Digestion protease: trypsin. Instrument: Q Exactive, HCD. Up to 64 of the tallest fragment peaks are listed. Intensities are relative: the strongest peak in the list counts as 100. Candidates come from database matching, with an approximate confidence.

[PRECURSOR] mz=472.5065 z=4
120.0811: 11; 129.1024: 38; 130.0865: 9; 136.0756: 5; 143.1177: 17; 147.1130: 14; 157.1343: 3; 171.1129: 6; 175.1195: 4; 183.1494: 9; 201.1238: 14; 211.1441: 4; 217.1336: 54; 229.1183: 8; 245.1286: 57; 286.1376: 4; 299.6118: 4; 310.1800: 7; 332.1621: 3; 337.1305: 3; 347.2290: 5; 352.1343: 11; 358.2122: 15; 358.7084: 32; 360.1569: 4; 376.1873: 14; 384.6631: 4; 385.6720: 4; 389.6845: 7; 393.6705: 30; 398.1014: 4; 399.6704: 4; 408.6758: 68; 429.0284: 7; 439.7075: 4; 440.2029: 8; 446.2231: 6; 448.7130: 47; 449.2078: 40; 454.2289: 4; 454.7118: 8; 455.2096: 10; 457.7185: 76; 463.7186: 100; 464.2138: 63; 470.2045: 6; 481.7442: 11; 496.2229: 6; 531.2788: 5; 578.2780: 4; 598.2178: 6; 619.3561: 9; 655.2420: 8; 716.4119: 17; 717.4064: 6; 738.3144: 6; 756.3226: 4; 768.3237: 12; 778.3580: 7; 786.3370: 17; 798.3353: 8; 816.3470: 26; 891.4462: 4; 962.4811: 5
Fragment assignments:
m/z 175.12: y1
m/z 578.28: y4
m/z 778.36: y6
m/z 389.68: y6^2+
m/z 891.45: y7
m/z 446.22: y7^2+
m/z 962.48: y8
m/z 481.74: y8^2+
m/z 531.28: y9^2+
m/z 171.11: b2
m/z 143.12: a2
ID: GIPIATTTAVALAEHHER, probability 90%
PTMs: none
Calculated mass: 1886.0010 Da
Mass error: -2.2 ppm
Matched intensity: 7%
Backbone bonds with an ion: 7 of 17
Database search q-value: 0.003
Observed mass: 1885.997 Da